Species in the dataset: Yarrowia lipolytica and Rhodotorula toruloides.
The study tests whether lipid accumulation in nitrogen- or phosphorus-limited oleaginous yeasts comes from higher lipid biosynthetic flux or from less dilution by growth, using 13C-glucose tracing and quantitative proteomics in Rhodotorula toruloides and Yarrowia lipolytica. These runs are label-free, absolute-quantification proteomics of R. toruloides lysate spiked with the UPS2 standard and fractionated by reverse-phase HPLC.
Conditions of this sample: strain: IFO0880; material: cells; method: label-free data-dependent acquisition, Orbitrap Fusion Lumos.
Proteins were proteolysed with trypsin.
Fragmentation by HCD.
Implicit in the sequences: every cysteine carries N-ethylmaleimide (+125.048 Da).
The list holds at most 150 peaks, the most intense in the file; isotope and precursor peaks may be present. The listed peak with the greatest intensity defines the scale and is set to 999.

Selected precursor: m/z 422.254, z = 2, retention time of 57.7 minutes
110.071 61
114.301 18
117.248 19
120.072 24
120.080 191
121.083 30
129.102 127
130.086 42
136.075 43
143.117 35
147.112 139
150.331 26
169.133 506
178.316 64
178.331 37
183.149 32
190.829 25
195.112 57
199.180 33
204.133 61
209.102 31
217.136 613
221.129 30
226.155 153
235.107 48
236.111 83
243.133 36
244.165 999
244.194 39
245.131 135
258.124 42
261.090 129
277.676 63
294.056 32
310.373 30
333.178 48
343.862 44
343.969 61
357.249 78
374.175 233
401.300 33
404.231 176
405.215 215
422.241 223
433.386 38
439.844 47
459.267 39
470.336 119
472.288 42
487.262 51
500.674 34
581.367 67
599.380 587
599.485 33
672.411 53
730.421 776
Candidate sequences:
- IMELLPK [99%]
Molecular formula: C39H70N8O10S
Monoisotopic mass: 842.4936 Da
Intensity explained: 61%
Cleavages seen: 6 of 6
Neutral mass: 842.493 Da
Residues the ladder does not order: none
Ion assignments: 129.102 -> y1-H2O, 130.086 -> y1-NH3, 147.112 -> y1, 217.136 -> a2, 226.155 -> y2-H2O, 243.133 -> int(EL), 244.165 -> y2, 245.131 -> b2, 261.090 -> int(ME), 357.249 -> y3, 374.175 -> b3, 459.267 -> a4, 470.336 -> y4, 487.262 -> b4, 581.367 -> y5-H2O, 599.380 -> y5, 730.421 -> y6